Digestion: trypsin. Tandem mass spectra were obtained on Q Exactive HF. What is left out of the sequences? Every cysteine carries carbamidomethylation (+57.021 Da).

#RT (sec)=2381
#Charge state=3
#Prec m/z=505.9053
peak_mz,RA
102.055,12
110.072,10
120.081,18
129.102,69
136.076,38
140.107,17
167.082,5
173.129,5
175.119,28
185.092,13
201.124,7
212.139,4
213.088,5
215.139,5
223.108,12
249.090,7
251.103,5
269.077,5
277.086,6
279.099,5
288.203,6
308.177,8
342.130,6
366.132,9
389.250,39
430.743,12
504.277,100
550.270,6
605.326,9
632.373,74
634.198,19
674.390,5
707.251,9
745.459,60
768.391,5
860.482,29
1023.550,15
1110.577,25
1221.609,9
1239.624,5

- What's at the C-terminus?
  Arginine (R).

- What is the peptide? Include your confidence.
  1) M(ox)EESYDLKDTLR	very strong

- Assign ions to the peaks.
  * 504.28 = y4
* 632.37 = y5
* 745.46 = y6
* 389.25 = y3
* 136.08 = immonium Y
* 860.48 = y7
* 175.12 = y1
* 1110.58 = y9
* 1023.55 = y8
* 223.11 = int SY-CO
* 102.06 = immonium E
* 430.74 = y7++
* 366.13 = int SYD
* 707.25 = b6-CH4SO
* 1221.61 = y10-H2O
* 308.18 = y5-NH3++
* 249.09 = a2
* 342.13 = b3-CH4SO
* 288.20 = y2
* 277.09 = b2
* 279.10 = int YD
* 215.14 = int TL
* 251.10 = int SY
* 1239.62 = y10
* 213.09 = b2-CH4SO

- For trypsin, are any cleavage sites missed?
  The missed-cleavage count is 1, with no cut after K8.